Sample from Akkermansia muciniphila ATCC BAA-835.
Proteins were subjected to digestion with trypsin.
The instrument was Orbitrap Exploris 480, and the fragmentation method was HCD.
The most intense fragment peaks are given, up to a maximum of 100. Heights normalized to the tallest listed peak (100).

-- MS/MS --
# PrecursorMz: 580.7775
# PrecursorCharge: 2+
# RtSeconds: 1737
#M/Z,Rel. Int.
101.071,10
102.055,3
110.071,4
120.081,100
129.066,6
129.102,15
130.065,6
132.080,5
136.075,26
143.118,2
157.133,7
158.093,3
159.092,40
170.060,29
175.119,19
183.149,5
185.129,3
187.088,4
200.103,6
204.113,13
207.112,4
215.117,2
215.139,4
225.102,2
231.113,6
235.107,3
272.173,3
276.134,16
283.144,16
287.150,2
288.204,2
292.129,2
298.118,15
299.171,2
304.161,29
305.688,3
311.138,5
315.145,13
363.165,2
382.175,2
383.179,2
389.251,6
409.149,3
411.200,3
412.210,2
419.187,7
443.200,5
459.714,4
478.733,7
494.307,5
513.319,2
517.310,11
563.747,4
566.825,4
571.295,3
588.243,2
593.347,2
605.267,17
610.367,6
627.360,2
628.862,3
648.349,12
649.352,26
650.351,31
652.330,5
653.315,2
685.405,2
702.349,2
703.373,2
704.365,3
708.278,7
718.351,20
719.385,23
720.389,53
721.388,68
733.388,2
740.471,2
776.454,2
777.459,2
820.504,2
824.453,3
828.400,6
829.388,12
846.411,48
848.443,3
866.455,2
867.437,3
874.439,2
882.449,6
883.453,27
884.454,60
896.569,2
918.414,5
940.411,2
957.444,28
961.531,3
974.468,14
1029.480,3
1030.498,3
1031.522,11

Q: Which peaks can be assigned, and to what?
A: 175.12: y1; 304.16: y2; 419.19: y3; 605.27: y4; 718.35: y5; 846.41: y6; 974.47: y7; 315.15: b2; 443.20: b3; 158.09: y1-NH3; 588.24: y4-NH3; 828.40: y6-H2O; 829.39: y6-NH3; 957.44: y7-NH3; 478.73: y7-H2O^2; 298.12: b2-NH3; 287.15: a2; 101.07: imm. Q; 102.06: imm. E; 159.09: imm. W

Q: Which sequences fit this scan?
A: WQQIWDER (99%)
Likely also present: GAFYAMQTLR, charge 2, m/z 579.29; its peaks: 129.07: b2; 276.13: b3; 288.20: y2; 389.25: y3; 517.31: y4; 648.35: y5; 719.39: y6; 882.45: y7